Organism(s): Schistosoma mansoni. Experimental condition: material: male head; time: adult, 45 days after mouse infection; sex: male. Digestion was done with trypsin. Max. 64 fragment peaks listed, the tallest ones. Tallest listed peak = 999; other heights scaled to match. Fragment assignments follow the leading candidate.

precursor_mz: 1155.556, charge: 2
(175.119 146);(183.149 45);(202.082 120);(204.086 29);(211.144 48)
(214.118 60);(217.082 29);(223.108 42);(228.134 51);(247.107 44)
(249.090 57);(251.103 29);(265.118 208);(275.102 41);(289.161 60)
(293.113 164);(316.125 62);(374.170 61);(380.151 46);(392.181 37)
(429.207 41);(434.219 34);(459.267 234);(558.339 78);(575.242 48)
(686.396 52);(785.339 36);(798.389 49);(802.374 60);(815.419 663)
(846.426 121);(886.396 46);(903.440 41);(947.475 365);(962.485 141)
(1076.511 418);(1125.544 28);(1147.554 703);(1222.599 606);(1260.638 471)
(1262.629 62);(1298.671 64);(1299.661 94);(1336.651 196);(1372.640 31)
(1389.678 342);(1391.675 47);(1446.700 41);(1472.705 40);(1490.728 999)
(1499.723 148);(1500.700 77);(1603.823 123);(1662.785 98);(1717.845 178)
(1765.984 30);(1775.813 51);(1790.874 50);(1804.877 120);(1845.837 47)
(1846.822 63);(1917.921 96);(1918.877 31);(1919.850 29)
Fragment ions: [(175.12, "y1 +R"), (289.16, "y2 +N"), (459.27, "y4 +GL"), (558.34, "y5 +V"), (686.40, "y6 +Q"), (846.43, "y7 +C(+57.02)"), (947.48, "y8 +T"), (1076.51, "y9 +E"), (1147.55, "y10 +A"), (1260.64, "y11 +L"), (1389.68, "y12 +E"), (1490.73, "y13 +T"), (1603.82, "y14 +I"), (1717.85, "y15 +N"), (1804.88, "y16 +S"), (293.11, "b2 +EY"), (392.18, "b3 +V"), (1372.64, "y12-17"), (1472.71, "y13-18"), (275.10, "b2-18"), (374.17, "b3-18"), (575.24, "b5-18"), (802.37, "b7-18"), (265.12, "a2"), (202.08, "internal NS"), (214.12, "internal VN"), (228.13, "internal NI"), (316.13, "internal NSN"), (429.21, "internal NSNI")]
Top hit: EYVNSNITELAETC(+57.02)QVGLNR (99%)
PTMs: carbamidomethylation on C14 | Chemical formula: C96H156N28O36S | Bonds covered: 17 of 19 | Source protein: Deoxyhypusine hydroxylase (dohh, G4VSX8) | Residues: 126-145 | Protein's organism: Schistosoma mansoni | Neutral mass: 2309.097 Da
Likely interfering peptide: TM(+15.99)SEGQYYNPYFPGGGIGMAR, charge 2, m/z 1156.50; its peaks: b2 249.09, y4 434.22, y9 815.42, y10 962.49, y11 1125.54, y12 1222.60, y13 1336.65